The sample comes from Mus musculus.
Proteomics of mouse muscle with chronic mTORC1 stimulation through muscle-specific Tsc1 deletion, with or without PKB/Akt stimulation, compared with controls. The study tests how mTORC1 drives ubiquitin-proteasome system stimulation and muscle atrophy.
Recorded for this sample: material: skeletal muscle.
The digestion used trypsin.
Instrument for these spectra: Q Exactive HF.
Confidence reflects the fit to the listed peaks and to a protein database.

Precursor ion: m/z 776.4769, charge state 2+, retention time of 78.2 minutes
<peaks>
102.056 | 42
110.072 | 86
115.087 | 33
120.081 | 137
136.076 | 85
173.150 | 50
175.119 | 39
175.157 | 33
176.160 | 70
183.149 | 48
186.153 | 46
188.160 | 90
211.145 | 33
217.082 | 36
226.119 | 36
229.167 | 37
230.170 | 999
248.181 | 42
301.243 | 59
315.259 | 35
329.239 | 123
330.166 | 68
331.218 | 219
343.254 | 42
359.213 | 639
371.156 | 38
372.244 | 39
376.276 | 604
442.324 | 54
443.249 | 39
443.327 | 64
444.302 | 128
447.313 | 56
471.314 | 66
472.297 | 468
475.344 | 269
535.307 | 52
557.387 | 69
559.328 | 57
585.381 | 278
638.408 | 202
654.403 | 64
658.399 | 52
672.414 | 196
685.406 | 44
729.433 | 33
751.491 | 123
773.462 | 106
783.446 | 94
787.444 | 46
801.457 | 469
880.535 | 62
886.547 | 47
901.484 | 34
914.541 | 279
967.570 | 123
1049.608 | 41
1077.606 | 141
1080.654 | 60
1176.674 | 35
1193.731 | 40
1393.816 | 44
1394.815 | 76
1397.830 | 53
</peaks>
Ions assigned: 376.276: y_1, 475.344: y_2, 638.408: y_3, 751.491: y_4, 880.535: y_5, 967.570: y_6, 1080.654: y_7, 1193.731: y_8, 359.213: b_1, 472.297: b_2, 585.381: b_3, 672.414: b_4, 801.457: b_5, 914.541: b_6, 1077.606: b_7, 1176.674: b_8, 654.403: b_4-18, 783.446: b_5-18, 331.218: a_1, 444.302: a_2, 557.387: a_3, 773.462: a_5, 886.547: a_6, 1049.608: a_7, 217.082: int(SE), 330.166: int(LSE), 443.249: int(LLSE), 102.056: E immonium, 136.076: Y immonium, 230.170: intact tag
Sequences that fit:
1. [TMT6plex]-ELLSELYVK[TMT6plex] (0.99)
Mods: a TMT 6/10/11-plex tag on the N-terminus and a TMT 6/10/11-plex tag on K9 | Theoretical neutral mass: 1550.9325 Da | Precursor error: +4.3 ppm | Backbone bonds with an ion: 8 of 8 | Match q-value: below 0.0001 | From protein: Phosphorylase b kinase regulatory subunit alpha, skeletal muscle isoform (Phka1, P18826) | Residues: 809-817 | Species: Mus musculus